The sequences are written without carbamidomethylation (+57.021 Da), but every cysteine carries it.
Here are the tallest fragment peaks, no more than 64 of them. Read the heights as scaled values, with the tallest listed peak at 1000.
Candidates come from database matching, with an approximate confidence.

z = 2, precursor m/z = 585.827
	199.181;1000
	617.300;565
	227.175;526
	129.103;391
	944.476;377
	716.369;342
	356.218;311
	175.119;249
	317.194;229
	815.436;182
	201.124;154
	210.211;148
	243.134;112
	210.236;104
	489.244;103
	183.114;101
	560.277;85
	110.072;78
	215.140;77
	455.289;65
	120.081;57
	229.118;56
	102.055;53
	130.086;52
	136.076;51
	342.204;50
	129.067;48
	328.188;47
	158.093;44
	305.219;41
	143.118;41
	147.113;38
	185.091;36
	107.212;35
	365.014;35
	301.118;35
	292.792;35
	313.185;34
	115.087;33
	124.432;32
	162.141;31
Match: LIEVVGAGDAAR, probability 99%
PTMs: none
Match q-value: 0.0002
Observed mass: 1169.639 Da
Order not fixed by the main ion series: G8-D9
Fragment assignments: 175.119 y1 | 317.194 y3 | 489.244 y5 | 560.277 y6 | 617.300 y7 | 716.369 y8 | 815.436 y9 | 944.476 y10 | 227.175 b2 | 356.218 b3 | 455.289 b4 | 158.093 y1-NH3 | 199.181 a2 | 129.067 int GA | 201.124 int EV-CO | 215.140 int IE-CO | 229.118 int EV | 243.134 int IE | 328.188 int EVV | 342.204 int IEV | 102.055 imm(E)

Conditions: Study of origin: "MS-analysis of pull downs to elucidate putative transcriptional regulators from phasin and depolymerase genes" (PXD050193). Species sampled: Cupriavidus necator H16. Protein cleavage by trypsin. Which instrument? Q Exactive HF. Fragment m/z values are singly charged equivalents where a charge could be assigned, and as recorded otherwise.